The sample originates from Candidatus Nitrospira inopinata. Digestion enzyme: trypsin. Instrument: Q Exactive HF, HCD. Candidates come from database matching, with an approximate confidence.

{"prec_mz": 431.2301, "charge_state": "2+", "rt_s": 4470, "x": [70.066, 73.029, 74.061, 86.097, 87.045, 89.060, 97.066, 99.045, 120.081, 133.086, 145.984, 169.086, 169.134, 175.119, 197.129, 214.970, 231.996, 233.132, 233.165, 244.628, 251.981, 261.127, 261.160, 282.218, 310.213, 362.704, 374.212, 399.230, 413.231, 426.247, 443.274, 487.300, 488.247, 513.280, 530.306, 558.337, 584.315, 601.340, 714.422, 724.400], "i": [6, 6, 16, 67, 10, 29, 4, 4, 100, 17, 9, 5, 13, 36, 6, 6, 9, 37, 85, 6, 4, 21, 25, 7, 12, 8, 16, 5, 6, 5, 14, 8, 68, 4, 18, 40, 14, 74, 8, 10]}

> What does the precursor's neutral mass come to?
Applying (m/z − 1.00728) × 2 yields 860.446 Da.

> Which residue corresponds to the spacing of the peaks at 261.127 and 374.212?
For a gap of 113.085, the match is leucine or isoleucine (L/I), with residue mass 113.084.

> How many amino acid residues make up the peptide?
Peptide length = 7 residues.

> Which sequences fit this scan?
M(ox)LLPTDR 90%

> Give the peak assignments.
y4+ at 488.25, imm. L/I at 86.10, a2+ at 233.13, y1+ at 175.12, b2+ at 261.13, b3+ at 374.21, imm. T at 74.06, b3-CH4SO+ at 310.21, y6+ at 714.42, y4++ at 244.63, b2-CH4SO+ at 197.13, imm. P at 70.07, precursor-CH4SO++ at 399.23